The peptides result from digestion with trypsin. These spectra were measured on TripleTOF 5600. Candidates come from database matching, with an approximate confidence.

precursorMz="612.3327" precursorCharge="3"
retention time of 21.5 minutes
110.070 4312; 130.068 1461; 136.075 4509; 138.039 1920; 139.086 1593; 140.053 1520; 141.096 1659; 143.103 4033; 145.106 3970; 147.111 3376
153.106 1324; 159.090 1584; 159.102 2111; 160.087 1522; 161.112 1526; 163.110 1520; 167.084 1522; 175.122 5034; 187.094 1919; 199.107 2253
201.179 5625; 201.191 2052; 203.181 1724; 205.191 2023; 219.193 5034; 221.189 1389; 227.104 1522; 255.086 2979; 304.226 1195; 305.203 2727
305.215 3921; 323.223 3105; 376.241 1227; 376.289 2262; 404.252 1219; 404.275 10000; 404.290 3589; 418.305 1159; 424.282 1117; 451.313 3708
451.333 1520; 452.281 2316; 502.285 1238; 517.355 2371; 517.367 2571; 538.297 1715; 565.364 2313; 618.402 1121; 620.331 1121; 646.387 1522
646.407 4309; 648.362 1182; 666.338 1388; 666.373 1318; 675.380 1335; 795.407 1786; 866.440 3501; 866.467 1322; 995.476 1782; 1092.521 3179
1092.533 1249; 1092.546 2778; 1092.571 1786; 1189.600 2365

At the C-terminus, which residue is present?
R, arginine.

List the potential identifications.
(itraq8)-VLEPPEAEQYTVR
Conf.: near certain, 99%

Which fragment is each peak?
175.122 y1 | 538.297 y4 | 795.407 y6 | 866.440 y7 | 995.476 y8 | 1092.533 y9 | 1189.600 y10 | 404.275 b1 | 517.367 b2 | 646.407 b3 | 376.289 a1 | 618.402 a3 | 136.075 imm Y | 305.215 tag ion